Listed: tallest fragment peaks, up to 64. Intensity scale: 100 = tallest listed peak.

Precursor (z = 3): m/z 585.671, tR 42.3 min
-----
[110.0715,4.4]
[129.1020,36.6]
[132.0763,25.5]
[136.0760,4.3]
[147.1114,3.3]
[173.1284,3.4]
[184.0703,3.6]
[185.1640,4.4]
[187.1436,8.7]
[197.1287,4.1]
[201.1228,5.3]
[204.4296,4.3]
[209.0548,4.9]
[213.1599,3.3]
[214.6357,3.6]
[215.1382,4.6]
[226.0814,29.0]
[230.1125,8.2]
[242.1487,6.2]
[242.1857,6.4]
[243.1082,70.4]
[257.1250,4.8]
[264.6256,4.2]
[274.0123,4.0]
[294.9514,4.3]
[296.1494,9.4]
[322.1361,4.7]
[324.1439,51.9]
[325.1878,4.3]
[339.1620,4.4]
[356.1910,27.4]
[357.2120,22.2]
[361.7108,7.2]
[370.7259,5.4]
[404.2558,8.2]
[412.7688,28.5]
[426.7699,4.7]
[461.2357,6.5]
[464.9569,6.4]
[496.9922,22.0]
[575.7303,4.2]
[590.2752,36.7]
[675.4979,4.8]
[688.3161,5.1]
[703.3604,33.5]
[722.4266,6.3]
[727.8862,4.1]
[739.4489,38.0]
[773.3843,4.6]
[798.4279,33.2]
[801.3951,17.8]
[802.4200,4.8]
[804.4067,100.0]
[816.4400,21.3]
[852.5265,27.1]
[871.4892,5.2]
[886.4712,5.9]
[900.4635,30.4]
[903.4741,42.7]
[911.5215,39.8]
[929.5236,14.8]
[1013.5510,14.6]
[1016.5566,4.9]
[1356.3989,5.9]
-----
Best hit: LKLQQQIVTIENAEK
Confidence in the match: very high
Mods: none; Explained intensity: 35%; Source protein: Centrosomal protein of 83 kDa (CEP83, Q9Y592); Protein positions: 449-463; Measured neutral mass: 1753.991 Da; Order not shown by the fragments: L1-K2, L3-Q6, N12-E14
Fragment assignments:
-----
[110.0715,4.4] <?>
[129.1020,36.6] <y1-H2O>
[132.0763,25.5] <?>
[136.0760,4.3] <?>
[147.1114,3.3] <y1>
[173.1284,3.4] <?>
[184.0703,3.6] <?>
[185.1640,4.4] <?>
[187.1436,8.7] <?>
[197.1287,4.1] <?>
[201.1228,5.3] <?>
[204.4296,4.3] <?>
[209.0548,4.9] <?>
[213.1599,3.3] <?>
[214.6357,3.6] <?>
[215.1382,4.6] <?>
[226.0814,29.0] <?>
[230.1125,8.2] <?>
[242.1487,6.2] <?>
[242.1857,6.4] <b2>
[243.1082,70.4] <?>
[257.1250,4.8] <?>
[264.6256,4.2] <?>
[274.0123,4.0] <?>
[294.9514,4.3] <?>
[296.1494,9.4] <?>
[322.1361,4.7] <?>
[324.1439,51.9] <?>
[325.1878,4.3] <?>
[339.1620,4.4] <?>
[356.1910,27.4] <?>
[357.2120,22.2] <?>
[361.7108,7.2] <b6-NH3²⁺>
[370.7259,5.4] <?>
[404.2558,8.2] <?>
[412.7688,28.5] <?>
[426.7699,4.7] <b7²⁺>
[461.2357,6.5] <y4>
[464.9569,6.4] <?>
[496.9922,22.0] <?>
[575.7303,4.2] <?>
[590.2752,36.7] <y5>
[675.4979,4.8] <?>
[688.3161,5.1] <?>
[703.3604,33.5] <y6>
[722.4266,6.3] <?>
[727.8862,4.1] <?>
[739.4489,38.0] <b6>
[773.3843,4.6] <?>
[798.4279,33.2] <?>
[801.3951,17.8] <?>
[802.4200,4.8] <?>
[804.4067,100.0] <y7>
[816.4400,21.3] <?>
[852.5265,27.1] <b7>
[871.4892,5.2] <?>
[886.4712,5.9] <?>
[900.4635,30.4] <?>
[903.4741,42.7] <y8>
[911.5215,39.8] <?>
[929.5236,14.8] <?>
[1013.5510,14.6] <?>
[1016.5566,4.9] <y9>
[1356.3989,5.9] <?>
-----

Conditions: The sample was obtained from Homo sapiens. Digestion: trypsin. How were the ions fragmented? By HCD.